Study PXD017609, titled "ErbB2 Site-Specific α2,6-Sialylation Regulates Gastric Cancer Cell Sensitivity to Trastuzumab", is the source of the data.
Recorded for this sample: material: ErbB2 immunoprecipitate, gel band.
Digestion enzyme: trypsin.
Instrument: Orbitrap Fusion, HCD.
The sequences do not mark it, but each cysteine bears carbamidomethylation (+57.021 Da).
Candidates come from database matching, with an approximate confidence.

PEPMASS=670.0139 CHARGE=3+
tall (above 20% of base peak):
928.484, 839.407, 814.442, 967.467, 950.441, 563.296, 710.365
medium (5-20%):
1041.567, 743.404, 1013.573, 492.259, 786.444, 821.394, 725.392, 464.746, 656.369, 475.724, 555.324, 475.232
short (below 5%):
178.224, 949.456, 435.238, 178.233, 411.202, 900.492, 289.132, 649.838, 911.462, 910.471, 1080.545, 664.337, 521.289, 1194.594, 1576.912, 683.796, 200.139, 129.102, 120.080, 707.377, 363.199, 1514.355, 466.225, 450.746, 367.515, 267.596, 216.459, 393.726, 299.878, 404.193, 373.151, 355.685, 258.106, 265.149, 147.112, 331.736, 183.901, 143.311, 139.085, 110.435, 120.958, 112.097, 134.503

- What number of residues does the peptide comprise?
  Peptide length = 18 residues.

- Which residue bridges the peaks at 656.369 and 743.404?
  Peak-to-peak difference 87.035; matches serine (S), residue mass 87.032.

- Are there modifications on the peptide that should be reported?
  No.

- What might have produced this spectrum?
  {"EVRAVTSANIQEFAGCKK": "99%"}

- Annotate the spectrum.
  120.08 (immonium F), 129.10 (y1-H2O), 147.11 (y1), 258.11 (int. QE), 289.13 (int. CK), 355.69 (y6(2+)), 363.20 (b7-H2O(2+)), 411.20 (y7-H2O(2+)), 435.24 (y3), 464.75 (b9(2+)), 475.23 (y4-NH3), 475.72 (y8-NH3(2+)), 492.26 (y4), 521.29 (b10(2+)), 555.32 (b5), 563.30 (y5), 649.84 (b12(2+)), 656.37 (b6), 664.34 (p-NH3(3+)), 710.37 (y6), 725.39 (b7-H2O), 743.40 (b7), 786.44 (a8), 814.44 (b8), 821.39 (y7-H2O), 839.41 (y7), 900.49 (a9), 910.47 (b9-H2O), 911.46 (b9-NH3), 928.48 (b9), 949.46 (y8-H2O), 950.44 (y8-NH3), 967.47 (y8), 1013.57 (a10), 1041.57 (b10), 1080.55 (y9), 1194.59 (y10)

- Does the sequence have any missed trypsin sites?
  2, on the C-terminal side of R3 and K17.

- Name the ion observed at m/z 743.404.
  You are looking at b7 at m/z 743.404, which corresponds to the first 7 residues (EVRAVTS), charge 1+.

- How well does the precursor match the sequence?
  The expected m/z is 670.0142, making the error -0.4 ppm.

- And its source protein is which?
  Receptor tyrosine-protein kinase erbB-2 (ERBB2, P04626), residues 352 to 369.